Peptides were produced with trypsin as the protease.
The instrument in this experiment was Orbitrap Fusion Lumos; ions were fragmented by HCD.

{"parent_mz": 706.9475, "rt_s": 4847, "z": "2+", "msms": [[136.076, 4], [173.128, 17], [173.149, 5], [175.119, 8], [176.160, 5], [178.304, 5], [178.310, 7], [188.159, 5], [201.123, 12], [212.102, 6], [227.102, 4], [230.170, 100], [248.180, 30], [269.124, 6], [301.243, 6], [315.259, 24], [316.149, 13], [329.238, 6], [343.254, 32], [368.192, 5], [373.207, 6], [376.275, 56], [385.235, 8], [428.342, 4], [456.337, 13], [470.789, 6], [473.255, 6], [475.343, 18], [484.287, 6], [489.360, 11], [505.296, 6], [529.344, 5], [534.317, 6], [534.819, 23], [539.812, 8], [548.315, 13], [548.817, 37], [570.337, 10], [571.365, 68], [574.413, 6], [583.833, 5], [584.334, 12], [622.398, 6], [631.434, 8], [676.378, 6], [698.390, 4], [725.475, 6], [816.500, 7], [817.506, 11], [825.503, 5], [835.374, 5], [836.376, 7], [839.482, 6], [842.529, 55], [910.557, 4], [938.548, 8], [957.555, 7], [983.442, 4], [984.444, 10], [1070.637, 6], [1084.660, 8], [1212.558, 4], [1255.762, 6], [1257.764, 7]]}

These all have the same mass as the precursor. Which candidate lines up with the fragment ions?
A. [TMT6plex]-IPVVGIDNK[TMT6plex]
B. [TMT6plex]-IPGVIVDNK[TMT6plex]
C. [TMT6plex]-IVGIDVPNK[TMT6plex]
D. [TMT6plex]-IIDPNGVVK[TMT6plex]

The answer is D, [TMT6plex]-IIDPNGVVK[TMT6plex]. How many b and y ions match? 3 for A, 4 for B, 3 for C and 12 for D.

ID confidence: 0.99
Marked peaks:
- 376.275: y1 +K[TMT6plex]
- 475.343: y2 +V
- 574.413: y3 +V
- 631.434: y4 +G
- 842.529: y6 +PN
- 957.555: y7 +D
- 1070.637: y8 +I
- 343.254: b1 +[TMT6plex]-I
- 456.337: b2 +I
- 571.365: b3 +D
- 839.482: b6 +PNG
- 938.548: b7 +V
- 825.503: y6-NH3
- 315.259: a1
- 428.342: a2
- 910.557: a7
- 269.124: internal PNG
- 368.192: internal PNGV
- 230.170: whole tag